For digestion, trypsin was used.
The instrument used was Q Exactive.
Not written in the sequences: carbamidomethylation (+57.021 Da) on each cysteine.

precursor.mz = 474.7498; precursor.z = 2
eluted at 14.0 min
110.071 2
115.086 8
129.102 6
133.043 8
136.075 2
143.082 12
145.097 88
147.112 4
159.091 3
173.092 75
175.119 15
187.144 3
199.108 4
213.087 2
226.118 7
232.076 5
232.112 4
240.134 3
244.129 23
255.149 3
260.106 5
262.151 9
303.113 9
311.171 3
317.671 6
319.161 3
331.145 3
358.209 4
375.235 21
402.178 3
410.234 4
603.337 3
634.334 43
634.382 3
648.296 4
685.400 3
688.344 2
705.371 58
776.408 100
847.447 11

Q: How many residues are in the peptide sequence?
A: Length: 9 residues.

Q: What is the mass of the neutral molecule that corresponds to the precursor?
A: A neutral mass of 947.485 Da follows from (m/z − 1.00728) × 2.

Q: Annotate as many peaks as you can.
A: y7 776.408, a2 145.097, b2 173.092, y6 705.371, y5 634.334, b3 244.129, y3 375.235, y1 175.119, AA internal 143.082, y8 847.447, y2 262.151, AAC internal 303.113, immonium C(cam) 133.043, AA-CO internal 115.086, b3-H2O 226.118, y5^2 317.671, AC internal 232.076, CV internal 260.106, y3-NH3 358.209, CV-CO internal 232.112, ACV internal 331.145, AACV internal 402.178, y6-NH3 688.344

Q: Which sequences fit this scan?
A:
- TAAACVLSR: 99%

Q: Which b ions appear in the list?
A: b2 and b3.